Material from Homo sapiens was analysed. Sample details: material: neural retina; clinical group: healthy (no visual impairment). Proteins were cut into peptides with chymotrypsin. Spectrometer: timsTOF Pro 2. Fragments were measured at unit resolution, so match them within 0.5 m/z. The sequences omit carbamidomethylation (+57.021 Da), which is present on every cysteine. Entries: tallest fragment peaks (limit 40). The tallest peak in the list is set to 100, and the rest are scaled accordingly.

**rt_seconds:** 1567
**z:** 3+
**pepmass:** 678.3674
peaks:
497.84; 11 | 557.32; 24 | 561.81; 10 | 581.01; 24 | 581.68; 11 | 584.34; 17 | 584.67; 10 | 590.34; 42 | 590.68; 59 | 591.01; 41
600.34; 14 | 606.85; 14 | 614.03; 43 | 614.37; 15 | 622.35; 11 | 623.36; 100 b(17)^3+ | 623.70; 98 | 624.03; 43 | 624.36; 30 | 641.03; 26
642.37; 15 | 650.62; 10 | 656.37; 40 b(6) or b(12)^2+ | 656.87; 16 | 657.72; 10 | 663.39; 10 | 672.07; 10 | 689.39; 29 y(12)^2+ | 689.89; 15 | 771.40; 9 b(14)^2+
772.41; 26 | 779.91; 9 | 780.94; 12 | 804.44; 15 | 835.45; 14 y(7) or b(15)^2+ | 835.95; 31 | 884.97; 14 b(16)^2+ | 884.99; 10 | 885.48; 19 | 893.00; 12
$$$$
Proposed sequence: IGEKLDEREAGITEKVVF, probability 75%
Neutral mass: 2032.080 Da